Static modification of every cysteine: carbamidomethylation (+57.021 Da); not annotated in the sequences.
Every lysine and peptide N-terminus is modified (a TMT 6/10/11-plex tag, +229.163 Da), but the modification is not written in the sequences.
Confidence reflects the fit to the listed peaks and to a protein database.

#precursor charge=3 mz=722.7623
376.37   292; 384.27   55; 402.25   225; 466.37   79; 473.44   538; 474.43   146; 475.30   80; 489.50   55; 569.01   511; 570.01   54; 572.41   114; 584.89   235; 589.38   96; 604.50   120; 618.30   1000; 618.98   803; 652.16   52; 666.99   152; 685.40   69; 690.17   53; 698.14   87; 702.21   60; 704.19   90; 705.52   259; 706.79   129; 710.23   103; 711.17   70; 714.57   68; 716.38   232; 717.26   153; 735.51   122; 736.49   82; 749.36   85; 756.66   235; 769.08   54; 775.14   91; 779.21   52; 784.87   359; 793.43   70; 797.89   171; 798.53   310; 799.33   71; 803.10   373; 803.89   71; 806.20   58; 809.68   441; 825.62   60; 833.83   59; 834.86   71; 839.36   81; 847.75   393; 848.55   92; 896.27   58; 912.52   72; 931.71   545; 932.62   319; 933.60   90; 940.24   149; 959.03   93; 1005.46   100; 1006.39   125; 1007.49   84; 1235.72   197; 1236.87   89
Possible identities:
  KYQEEVPVYVPK (prob. 99%)
Chemical formula: C94[13C]12H167N18[15N]3O26
Monoisotopic mass: 2165.2705 Da
Precursor error: -2.5 ppm
Bonds covered: 7 of 11
Protein match: Centromere/kinetochore protein zw10 homolog (ZW10, O43264)
Residues: 708-719
Protein's organism: Homo sapiens
Stretches of unproven order: K1-E5
Interpreted peaks: 376.37 (y_1+) | 473.44 (y_2+) | 572.41 (y_3+) | 735.51 (y_4+) | 931.71 (y_6+) | 466.37 (y_6++) | 569.01 (b_5++) | 1235.72 (b_6+) | 618.30 (b_6++) | 666.99 (b_7++) | 716.38 (b_8++) | 797.89 (b_9++) | 847.75 (b_10++) | 896.27 (b_11++) | 474.43 (y_2+ isotope) | 932.62 (y_6+ isotope) | 1236.87 (b_6+ isotope)

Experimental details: Species: Homo sapiens. The protease used was trypsin. Mass spectrometer Orbitrap Fusion Lumos, fragmentation CID. Fragment tolerance: 0.5 m/z.